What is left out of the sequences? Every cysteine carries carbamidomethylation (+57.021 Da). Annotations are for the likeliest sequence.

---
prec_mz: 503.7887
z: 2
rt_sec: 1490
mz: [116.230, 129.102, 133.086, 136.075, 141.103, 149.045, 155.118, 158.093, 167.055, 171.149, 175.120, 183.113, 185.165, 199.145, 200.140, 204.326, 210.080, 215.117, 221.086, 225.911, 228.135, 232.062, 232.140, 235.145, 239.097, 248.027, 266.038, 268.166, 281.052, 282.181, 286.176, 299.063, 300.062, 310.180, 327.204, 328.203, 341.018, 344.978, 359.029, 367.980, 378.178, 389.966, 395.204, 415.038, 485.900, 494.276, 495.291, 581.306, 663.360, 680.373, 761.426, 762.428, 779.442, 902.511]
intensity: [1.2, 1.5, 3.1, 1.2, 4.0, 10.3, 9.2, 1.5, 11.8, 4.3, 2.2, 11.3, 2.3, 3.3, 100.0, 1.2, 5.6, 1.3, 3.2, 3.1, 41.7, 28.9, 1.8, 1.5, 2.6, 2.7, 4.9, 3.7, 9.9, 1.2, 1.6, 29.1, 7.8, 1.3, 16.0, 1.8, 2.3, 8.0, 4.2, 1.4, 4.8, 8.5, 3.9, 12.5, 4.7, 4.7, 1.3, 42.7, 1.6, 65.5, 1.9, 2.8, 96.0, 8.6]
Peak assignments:
ion	m/z
y1 +R	175.120
y2 +G	232.140
y3 +Y	395.204
y4 +V	494.276
y5 +S	581.306
y6 +V	680.373
y7 +V	779.442
b2 +NI	228.135
b3 +V	327.204
y1-NH3	158.093
y2-NH3	215.117
y3-NH3	378.178
y7-H2O	761.426
b3-NH3	310.180
b5-H2O	495.291
a2	200.140
internal VV-CO	171.149
internal VV	199.145
internal VVS-H2O	268.166
internal VVS	286.176
imm(Y)	136.075
Possible peptides:
1. NIVVSVYGR (prob. 99%)
Error: +2.1 ppm
Share of listed intensity explained: 65%
Bonds covered: 7 of 8
Observed mass: 1005.563 Da

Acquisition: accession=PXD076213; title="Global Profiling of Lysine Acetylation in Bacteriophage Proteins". The study profiles lysine acetylation across the proteome of the Acinetobacter baumannii phage vB_AbaM_DLP3. It compares purified phage particles with phage-infected host cells sampled 15 minutes after infection, and tests several protein solubilisation methods (urea, RapiGest, deoxycholate) to improve coverage. The protease here was trypsin. Acquired on Q Exactive HF with HCD.